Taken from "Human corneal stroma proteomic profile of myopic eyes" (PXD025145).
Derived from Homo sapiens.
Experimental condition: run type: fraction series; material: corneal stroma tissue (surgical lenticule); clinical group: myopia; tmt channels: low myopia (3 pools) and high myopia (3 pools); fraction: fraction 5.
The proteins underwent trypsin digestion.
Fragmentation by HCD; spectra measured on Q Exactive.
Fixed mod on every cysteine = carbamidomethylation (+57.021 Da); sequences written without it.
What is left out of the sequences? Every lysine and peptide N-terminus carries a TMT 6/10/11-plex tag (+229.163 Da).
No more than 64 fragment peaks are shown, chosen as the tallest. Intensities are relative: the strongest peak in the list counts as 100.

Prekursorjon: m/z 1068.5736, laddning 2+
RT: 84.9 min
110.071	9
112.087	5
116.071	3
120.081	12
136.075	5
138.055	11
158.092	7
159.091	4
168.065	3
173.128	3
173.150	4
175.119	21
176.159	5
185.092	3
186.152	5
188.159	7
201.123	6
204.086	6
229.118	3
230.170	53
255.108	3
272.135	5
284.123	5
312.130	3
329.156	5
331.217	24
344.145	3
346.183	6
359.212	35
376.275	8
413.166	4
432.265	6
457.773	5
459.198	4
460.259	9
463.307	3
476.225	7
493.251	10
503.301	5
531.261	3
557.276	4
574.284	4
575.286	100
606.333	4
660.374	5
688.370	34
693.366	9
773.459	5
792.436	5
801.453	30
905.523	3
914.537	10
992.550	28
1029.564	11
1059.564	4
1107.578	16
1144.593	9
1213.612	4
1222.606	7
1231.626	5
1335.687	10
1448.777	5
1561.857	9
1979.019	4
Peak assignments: y(1) +R = 175.119 | y(3) +GN = 346.183 | y(4) +F = 493.251 | y(5) +I = 606.333 | y(6) +S = 693.366 | y(7) +V = 792.436 | y(8) +L = 905.523 | y(9) +S = 992.550 | y(10) +D = 1107.578 | y(11) +D = 1222.606 | y(12) +L = 1335.687 | y(13) +L = 1448.777 | y(14) +L = 1561.857 | b(1) +E = 359.212 | b(2) +T = 460.259 | b(3) +D = 575.286 | b(4) +L = 688.370 | b(5) +L = 801.453 | b(6) +L = 914.537 | b(7) +D = 1029.564 | b(8) +D = 1144.593 | b(9) +S = 1231.626 | y(1)-NH3 = 158.092 | y(2)-NH3 = 272.135 | y(3)-NH3 = 329.156 | y(4)-NH3 = 476.225 | b(3)-H2O = 557.276 | b(9)-H2O = 1213.612 | a(1) = 331.217 | a(2) = 432.265 | a(4) = 660.374 | a(5) = 773.459 | parent-H2O 2+ = 1059.564 | int SL-CO = 173.128 | int SL = 201.123 | int DL = 229.118 | int LDD = 344.145 | immonium R-NH3 = 112.087 | immonium F = 120.081 | intact tag = 230.170
Shortlist:
1. ETDLLLDDSLVSIFGNR [0.99]
PTMs: only the fixed ones; Elemental formula: C91[13C]4H155N22[15N]O32; Monoisotopic mass: 2135.1313 Da; Mass error: +0.6 ppm; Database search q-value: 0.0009; Organism: Homo sapiens; Residues the ladder does not order: G15-N16